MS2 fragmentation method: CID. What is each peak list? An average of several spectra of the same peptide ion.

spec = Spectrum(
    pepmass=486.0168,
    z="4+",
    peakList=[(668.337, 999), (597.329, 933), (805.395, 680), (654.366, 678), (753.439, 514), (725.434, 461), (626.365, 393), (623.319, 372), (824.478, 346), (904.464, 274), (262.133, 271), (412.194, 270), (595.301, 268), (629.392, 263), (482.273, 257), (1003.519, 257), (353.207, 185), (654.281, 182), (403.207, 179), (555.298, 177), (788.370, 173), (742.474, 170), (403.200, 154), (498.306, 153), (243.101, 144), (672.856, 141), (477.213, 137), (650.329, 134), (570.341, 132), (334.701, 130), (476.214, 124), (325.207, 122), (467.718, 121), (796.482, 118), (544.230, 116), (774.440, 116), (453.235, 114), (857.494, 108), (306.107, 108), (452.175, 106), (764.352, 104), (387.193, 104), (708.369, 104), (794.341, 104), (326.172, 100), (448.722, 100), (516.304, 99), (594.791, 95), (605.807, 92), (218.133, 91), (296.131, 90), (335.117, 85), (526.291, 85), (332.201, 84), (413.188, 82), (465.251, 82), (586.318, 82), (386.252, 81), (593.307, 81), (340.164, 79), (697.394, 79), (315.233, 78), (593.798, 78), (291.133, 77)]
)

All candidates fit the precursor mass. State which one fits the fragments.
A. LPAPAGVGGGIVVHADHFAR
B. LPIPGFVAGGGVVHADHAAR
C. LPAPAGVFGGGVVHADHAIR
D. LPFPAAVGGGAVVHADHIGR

D; LPFPAAVGGGAVVHADHIGR.

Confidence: confident, 99%
Peaks accounted for:
  482.273 y4
  668.337 y6
  805.395 y7
  403.207 y7 2+
  904.464 y8
  1003.519 y9
  594.791 y12 2+
  623.319 y13 2+
  708.369 y15 2+
  526.291 b5
  597.329 b6
  753.439 b8
  672.856 b15 2+
  465.251 y4-NH3
  650.329 y6-H2O
  788.370 y7-NH3
  498.306 a5
  725.434 a8
  243.101 internal GGGA
  387.193 internal FPAA
  453.235 internal PAAVGG